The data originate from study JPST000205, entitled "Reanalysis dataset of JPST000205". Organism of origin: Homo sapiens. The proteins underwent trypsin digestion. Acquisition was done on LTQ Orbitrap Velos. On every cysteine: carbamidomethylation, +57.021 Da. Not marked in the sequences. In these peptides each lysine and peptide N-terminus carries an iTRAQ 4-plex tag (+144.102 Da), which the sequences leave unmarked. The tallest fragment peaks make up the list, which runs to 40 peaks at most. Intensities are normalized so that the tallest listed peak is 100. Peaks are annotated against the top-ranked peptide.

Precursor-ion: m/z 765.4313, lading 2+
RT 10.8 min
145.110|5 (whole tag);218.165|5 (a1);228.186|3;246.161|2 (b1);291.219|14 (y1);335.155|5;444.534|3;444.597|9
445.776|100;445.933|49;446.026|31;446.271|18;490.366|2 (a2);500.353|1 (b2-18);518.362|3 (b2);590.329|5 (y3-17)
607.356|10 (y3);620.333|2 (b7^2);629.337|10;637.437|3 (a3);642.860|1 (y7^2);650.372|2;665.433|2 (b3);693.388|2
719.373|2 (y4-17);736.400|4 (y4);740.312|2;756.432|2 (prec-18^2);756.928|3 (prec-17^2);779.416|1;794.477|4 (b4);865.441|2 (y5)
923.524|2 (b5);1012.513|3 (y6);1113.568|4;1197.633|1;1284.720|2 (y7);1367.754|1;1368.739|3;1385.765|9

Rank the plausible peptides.
TKFEECRK - confident, 99%